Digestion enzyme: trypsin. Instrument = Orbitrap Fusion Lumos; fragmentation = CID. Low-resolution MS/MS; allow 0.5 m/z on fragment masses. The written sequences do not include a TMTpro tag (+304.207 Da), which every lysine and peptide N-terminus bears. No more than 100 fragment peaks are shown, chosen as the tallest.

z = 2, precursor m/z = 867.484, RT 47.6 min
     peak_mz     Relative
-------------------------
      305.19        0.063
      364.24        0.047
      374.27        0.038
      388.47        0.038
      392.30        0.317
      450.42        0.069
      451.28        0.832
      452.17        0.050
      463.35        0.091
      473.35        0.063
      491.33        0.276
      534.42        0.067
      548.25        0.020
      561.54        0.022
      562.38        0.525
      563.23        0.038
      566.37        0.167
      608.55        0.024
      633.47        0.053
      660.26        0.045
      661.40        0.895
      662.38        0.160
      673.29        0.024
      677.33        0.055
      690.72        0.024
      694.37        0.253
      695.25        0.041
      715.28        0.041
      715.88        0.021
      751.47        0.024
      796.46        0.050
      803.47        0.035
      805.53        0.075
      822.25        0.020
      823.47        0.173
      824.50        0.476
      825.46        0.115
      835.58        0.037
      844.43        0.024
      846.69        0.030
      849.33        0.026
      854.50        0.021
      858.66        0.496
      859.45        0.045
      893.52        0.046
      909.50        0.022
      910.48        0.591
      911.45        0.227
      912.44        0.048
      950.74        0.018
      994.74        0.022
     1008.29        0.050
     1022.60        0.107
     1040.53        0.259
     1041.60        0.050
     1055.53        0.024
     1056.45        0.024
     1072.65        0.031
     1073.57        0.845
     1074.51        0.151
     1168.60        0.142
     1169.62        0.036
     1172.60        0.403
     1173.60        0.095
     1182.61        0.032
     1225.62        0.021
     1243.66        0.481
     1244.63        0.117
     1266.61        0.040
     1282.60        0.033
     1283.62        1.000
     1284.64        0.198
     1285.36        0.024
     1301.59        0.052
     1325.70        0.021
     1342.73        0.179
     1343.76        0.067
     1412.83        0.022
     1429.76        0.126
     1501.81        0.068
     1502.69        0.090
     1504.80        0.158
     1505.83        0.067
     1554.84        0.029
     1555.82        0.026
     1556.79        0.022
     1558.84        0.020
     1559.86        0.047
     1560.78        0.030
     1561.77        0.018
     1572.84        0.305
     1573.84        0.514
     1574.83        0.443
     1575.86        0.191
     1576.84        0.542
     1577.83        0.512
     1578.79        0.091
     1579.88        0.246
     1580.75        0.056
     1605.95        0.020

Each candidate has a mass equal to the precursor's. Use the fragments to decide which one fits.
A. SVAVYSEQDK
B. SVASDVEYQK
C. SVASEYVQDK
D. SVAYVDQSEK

SVAVYSEQDK, option A.

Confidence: very high
Matched peaks:
364.24 → a1
392.30 → b1
451.28 → y1
452.17 → y1 13C
463.35 → a2
473.35 → b2-H2O
491.33 → b2
534.42 → a3
548.25 → y2-H2O
562.38 → b3
563.23 → b3 13C
566.37 → y2
633.47 → a4
661.40 → b4
662.38 → b4 13C
677.33 → y3-NH3
694.37 → y3
695.25 → y3 13C
796.46 → a5
805.53 → y4-H2O
823.47 → y4
824.50 → b5
825.46 → b5 13C
858.66 → parent-H2O++
910.48 → y5
1022.60 → b7-H2O
1040.53 → b7
1041.60 → b7 13C
1055.53 → y6-H2O
1056.45 → y6-NH3
1073.57 → y6
1074.51 → y6 13C
1168.60 → b8
1169.62 → b8 13C
1172.60 → y7
1173.60 → y7 13C
1225.62 → y8-H2O
1243.66 → y8
1244.63 → y8 13C
1266.61 → b9-NH3
1283.62 → b9
1284.64 → b9 13C
1325.70 → y9-NH3
1342.73 → y9
1343.76 → y9 13C